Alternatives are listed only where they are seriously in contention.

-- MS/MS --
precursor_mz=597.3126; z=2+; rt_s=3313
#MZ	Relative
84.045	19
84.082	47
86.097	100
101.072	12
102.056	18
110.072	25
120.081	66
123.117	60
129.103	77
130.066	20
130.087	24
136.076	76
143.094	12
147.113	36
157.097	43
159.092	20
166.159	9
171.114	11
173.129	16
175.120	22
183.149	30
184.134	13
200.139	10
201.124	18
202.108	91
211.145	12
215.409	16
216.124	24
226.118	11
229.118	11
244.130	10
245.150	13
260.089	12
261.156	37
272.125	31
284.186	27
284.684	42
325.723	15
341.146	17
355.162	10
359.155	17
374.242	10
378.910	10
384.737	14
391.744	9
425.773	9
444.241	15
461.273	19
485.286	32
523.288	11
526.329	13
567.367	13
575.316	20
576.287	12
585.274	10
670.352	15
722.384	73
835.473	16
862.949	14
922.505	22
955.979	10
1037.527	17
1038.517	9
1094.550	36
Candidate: VGDSIFNSINK
Confidence: 0.99
Elemental formula: C52H84N14O18
Calculated monoisotopic mass: 1192.6088 Da
Precursor error: +1.5 ppm
Matched intensity: 48%
Cleavages seen: 10 of 10
Protein match: Ubiquinol cytochrome c reductase subunit QCR9 (QCR, D7FTT2)
Location: 83-93
Neutral mass: 1192.611 Da
Order not fixed by the main ion series: none
Interpreted peaks: 84.082 (K-NH3 immonium), 86.097 (L/I immonium), 120.081 (F immonium), 129.103 (a2), 130.087 (y1-NH3), 147.113 (y1), 157.097 (b2), 173.129 (int. SI-CO), 201.124 (int. SI), 244.130 (a3), 260.089 (int. GDS), 261.156 (y2), 272.125 (b3), 341.146 (b4-H2O), 359.155 (b4), 374.242 (y3), 461.273 (y4), 575.316 (y5), 722.384 (y6), 835.473 (y7), 922.505 (y8), 1037.527 (y9), 1094.550 (y10)

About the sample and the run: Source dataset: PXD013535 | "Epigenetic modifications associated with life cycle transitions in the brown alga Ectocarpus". Species: Ectocarpus siliculosus. Conditions of this sample: strain: Ec32; material: histones from isolated nuclei; extract: acid-extracted histones, SDS-PAGE gel band, protease digest. The proteins were cleaved with trypsin. MS2 spectra: HCD, acquired on Q Exactive HF-X.